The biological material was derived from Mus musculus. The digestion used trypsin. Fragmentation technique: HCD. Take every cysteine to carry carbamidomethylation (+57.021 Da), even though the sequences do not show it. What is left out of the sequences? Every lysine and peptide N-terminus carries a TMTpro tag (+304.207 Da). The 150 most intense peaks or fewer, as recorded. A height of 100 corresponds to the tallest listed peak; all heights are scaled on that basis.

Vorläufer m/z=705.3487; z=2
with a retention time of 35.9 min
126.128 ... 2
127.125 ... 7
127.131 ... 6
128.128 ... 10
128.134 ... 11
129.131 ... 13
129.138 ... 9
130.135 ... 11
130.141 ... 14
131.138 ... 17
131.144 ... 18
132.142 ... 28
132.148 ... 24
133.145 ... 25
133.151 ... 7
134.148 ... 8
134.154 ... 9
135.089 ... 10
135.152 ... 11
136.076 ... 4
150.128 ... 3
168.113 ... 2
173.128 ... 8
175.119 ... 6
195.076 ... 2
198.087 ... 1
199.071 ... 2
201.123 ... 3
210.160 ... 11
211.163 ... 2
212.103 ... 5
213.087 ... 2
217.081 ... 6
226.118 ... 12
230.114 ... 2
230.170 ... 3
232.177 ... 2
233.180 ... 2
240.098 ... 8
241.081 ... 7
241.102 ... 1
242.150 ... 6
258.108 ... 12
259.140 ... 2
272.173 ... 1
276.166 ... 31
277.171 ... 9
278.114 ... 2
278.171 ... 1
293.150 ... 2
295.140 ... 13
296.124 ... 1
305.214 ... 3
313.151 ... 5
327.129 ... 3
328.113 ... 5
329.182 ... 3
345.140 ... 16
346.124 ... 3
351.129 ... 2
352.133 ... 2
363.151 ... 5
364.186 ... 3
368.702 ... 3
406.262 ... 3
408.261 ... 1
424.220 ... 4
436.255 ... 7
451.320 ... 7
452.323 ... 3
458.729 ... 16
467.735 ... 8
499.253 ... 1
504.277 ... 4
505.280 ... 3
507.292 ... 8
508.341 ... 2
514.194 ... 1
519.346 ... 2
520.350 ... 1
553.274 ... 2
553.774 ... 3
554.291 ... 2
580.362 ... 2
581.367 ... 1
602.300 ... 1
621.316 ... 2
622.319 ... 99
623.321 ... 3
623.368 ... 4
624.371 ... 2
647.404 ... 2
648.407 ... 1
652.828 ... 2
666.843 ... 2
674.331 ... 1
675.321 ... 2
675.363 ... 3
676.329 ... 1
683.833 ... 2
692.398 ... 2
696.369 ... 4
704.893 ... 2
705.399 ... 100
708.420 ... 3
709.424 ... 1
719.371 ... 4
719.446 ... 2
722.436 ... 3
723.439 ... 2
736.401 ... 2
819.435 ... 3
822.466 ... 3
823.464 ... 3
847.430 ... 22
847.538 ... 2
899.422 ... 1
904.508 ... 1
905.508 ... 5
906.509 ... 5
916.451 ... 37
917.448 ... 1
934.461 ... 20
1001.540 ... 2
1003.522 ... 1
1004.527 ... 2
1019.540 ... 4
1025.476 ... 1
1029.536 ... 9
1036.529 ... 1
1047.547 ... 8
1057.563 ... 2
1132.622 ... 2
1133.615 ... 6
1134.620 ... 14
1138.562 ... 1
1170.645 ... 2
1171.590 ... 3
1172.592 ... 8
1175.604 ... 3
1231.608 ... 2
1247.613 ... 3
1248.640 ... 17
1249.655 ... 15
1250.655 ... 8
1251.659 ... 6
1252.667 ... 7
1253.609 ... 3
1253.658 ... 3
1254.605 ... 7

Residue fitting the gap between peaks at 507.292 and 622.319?
The distance between the peaks is 115.027, which fits the residue mass of aspartate (D), 115.027.

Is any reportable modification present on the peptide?
None to report.

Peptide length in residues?
10 residues.

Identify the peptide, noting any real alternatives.
MADPQSIQES, probability 99%

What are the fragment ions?
363.151 y3; 436.255 b1; 507.292 b2; 622.319 b3; 719.371 b4; 847.430 b5; 934.461 b6; 1047.547 b7; 1175.604 b8; 217.081 y2-H2O; 345.140 y3-H2O; 346.124 y3-NH3; 916.451 b6-H2O; 1029.536 b7-H2O; 408.261 a1; 819.435 a5; 295.140 internal-PQS-H2O; 313.151 internal-PQS; 329.182 internal-QSI; 554.291 internal-PQSIQ; 305.214 tag ion; 126.128 tag reporter; 127.125 tag reporter; 127.131 tag reporter; 128.128 tag reporter; 128.134 tag reporter; 129.131 tag reporter; 129.138 tag reporter; 130.135 tag reporter; 130.141 tag reporter; 131.138 tag reporter; 131.144 tag reporter; 132.142 tag reporter; 132.148 tag reporter; 133.145 tag reporter; 133.151 tag reporter; 134.148 tag reporter; 134.154 tag reporter; 135.152 tag reporter; 623.321 b3 isotope; 917.448 b6-H2O isotope

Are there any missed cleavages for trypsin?
No site was missed.

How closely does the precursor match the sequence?
Calculated m/z: 705.3487; error: 0.0 ppm.